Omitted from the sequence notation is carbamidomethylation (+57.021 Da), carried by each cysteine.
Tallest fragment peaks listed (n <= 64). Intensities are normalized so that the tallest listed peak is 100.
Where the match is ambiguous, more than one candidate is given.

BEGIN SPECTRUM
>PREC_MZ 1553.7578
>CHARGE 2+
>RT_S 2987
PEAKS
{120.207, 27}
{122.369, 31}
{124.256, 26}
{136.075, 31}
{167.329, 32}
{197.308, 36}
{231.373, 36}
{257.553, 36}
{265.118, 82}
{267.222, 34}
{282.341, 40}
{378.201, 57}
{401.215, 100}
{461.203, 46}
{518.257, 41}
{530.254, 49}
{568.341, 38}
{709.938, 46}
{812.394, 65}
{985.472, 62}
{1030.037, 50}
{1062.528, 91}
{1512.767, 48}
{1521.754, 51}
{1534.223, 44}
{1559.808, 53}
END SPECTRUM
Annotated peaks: [(136.08, "imm Y"), (265.12, "b2"), (378.20, "b3"), (401.22, "y3"), (530.25, "y4"), (812.39, "y7-CH4SO"), (985.47, "b9"), (1062.53, "y9-CH4SO"), (1521.75, "precursor-CH4SO^2"), (1559.81, "y14-CH4SO")]
Best hit: TYIFSASNTPSATAAALEALHIM(+15.99)QAEPER 0.60

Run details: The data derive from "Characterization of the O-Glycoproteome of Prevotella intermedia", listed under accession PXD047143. Origin (species): Prevotella intermedia ATCC 25611 = DSM 20706. Recorded for this sample: strain: ATCC 25611. The peptides come from proteins digested with trypsin. The spectra were recorded on Orbitrap Fusion Lumos.